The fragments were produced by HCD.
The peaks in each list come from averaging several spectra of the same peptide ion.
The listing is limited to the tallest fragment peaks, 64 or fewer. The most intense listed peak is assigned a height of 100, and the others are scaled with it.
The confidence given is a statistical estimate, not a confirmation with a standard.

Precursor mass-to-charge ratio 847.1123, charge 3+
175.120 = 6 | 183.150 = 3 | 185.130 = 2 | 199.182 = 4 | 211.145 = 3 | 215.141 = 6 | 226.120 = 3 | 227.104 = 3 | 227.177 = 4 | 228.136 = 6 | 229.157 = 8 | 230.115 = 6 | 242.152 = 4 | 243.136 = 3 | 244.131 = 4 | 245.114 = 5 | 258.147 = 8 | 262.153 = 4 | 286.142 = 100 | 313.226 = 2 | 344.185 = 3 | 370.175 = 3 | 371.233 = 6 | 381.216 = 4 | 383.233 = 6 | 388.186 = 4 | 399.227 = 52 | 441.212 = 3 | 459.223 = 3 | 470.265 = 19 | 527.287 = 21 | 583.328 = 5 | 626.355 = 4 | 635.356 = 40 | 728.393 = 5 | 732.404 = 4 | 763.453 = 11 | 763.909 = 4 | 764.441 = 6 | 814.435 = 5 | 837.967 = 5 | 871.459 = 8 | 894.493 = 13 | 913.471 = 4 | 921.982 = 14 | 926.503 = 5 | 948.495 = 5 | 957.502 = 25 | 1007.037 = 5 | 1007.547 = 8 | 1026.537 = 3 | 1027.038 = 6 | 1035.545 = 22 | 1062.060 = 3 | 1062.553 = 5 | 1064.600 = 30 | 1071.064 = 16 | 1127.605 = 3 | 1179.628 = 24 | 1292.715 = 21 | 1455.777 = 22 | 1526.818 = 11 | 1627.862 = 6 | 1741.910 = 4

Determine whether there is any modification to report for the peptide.
Yes. Modification list: carbamylation on the N-terminus.

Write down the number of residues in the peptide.
Its length is 23 residues.

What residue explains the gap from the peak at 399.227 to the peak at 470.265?
Measured gap 71.038 versus residue mass 71.037: a match to alanine (A).

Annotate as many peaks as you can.
b2 (286.142), b3 (399.227), y5 (635.356), y9 (1064.600), y17^2 (957.502), y10 (1179.628), y19^2 (1035.545), y12 (1455.777), y11 (1292.715), b5 (527.287), b4 (470.265), y20^2 (1071.064), y16^2 (921.982), y7 (894.493), y13 (1526.818), y6 (763.453), y18^2 iso1 (1007.547), y15^2 (871.459), a2 (258.147), AGV internal (228.136), a3 (371.233), y1 (175.120), y14 (1627.862), y19-NH3^2 (1027.038), y14^2 (814.435), y17-H2O^2 (948.495), y12^2 (728.393), y20-NH3^2 (1062.553), y18^2 (1007.037), y2 (262.153), b6 (626.355), LL internal (227.177), LAG internal (242.152), y15 (1741.910), LL-CO internal (199.182), b3-H2O (381.216), ATNT internal (388.186), y16-NH3^2 (913.471), y13^2 (763.909), y19-H2O^2 (1026.537), y21^2 (1127.605), y20-H2O^2 (1062.060), LA internal (185.130)

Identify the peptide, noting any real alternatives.
(+43.01)-ELLAGVATNTAYLDGLMKPYLSR
Est. probability: 0.99

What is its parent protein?
Transcription antitermination protein NusB (nusB, P0A780), residues 50 to 72.

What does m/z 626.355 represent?
Ion: b6. m/z: 626.355. Corresponds to the first 6 residues (ELLAGV), charge 1+.

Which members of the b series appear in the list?
b2, b3, b4, b5 and b6.